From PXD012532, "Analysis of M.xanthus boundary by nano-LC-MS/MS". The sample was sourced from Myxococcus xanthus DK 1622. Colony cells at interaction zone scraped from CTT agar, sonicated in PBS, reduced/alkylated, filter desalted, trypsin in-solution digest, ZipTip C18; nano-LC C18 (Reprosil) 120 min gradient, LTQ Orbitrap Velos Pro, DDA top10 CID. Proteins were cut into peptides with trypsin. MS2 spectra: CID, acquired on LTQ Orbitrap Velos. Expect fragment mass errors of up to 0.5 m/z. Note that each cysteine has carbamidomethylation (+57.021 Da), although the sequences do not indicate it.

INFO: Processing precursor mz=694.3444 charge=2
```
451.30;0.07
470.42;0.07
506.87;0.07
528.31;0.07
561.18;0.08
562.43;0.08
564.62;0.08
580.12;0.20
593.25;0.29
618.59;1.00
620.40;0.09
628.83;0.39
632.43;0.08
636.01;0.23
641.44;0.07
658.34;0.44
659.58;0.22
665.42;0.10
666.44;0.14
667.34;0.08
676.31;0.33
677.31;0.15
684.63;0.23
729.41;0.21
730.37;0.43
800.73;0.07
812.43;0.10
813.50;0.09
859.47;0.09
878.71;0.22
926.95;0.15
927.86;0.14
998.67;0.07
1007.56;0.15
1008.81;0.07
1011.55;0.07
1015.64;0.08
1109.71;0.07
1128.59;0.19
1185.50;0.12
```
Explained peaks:
b6	658.34
b7	729.41
y8	730.37
b11	1128.59
b12	1185.50
Top candidate: LLDQGMAGDNIGAL
Estimated probability: 90%
PTMs: none
Formula: C58H98N16O21S
Calculated mass: 1386.6813 Da
Precursor error: -5.1 ppm
Bond coverage: 4 of 13
Peptide ends: one end was not made by the enzyme
Residues whose order the peaks leave open: L1-M6, G8-I11, A13-L14